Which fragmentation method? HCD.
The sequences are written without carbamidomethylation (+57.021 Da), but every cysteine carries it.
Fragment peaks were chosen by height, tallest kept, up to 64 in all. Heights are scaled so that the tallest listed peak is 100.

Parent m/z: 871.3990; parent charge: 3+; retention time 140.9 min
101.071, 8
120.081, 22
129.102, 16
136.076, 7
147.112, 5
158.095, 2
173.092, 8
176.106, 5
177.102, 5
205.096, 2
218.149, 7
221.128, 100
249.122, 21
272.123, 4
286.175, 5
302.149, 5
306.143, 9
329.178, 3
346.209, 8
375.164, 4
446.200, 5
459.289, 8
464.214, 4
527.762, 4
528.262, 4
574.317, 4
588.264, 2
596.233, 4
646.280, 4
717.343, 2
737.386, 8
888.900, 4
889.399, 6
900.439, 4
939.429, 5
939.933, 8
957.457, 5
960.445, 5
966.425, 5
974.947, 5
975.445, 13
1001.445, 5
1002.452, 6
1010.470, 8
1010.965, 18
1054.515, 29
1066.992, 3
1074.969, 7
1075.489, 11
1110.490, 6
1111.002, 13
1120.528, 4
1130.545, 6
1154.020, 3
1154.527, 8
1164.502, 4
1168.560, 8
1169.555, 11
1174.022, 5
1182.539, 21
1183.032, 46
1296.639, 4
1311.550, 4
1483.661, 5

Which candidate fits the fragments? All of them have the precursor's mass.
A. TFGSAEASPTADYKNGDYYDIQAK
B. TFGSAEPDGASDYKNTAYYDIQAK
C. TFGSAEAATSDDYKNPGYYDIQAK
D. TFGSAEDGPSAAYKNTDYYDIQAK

TFGSAEAATSDDYKNPGYYDIQAK, labeled C. Matched b and y ion counts: 16 for A, 15 for B, 23 for C and 15 for D.

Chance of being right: 99%
Peak annotations: 221.128 is a2 | 1183.032 is y22(2+) M+1 | 1054.515 is y9 | 120.081 is F immonium | 249.122 is b2 | 1182.539 is y22(2+) | 1010.965 is y18(2+) M+1 | 129.102 is y1-H2O | 1169.555 is y10 M+1 | 306.143 is b3 | 1168.560 is y10 | 101.071 is Q immonium | 346.209 is y3 | 459.289 is y4 | 1010.470 is y18(2+) | 737.386 is y6 | 939.933 is y16(2+) M+1 | 173.092 is internal-AT | 1154.527 is y21(2+) M+1 | 218.149 is y2 | 1074.969 is y19(2+) | 136.076 is Y immonium | 889.399 is y15(2+) M+1 | 1110.490 is y20(2+) | 966.425 is y17-NH3(2+) | 1001.445 is y18-H2O(2+) | 177.102 is internal-FG-CO | 957.457 is y8 | 147.112 is y1 | 1174.022 is y22-NH3(2+) | 939.429 is y16(2+) | 446.200 is b5-H2O | 974.947 is y17(2+) | 888.900 is y15(2+) | 596.233 is internal-PGYYD | 528.262 is y9(2+) M+1 | 1296.639 is y11 | 527.762 is y9(2+) | 646.280 is b7-H2O | 574.317 is y5 | 464.214 is b5 | 900.439 is y7 | 375.164 is b4-H2O | 272.123 is internal-AEA | 1154.020 is y21(2+) | 329.178 is y3-NH3 | 205.096 is internal-FG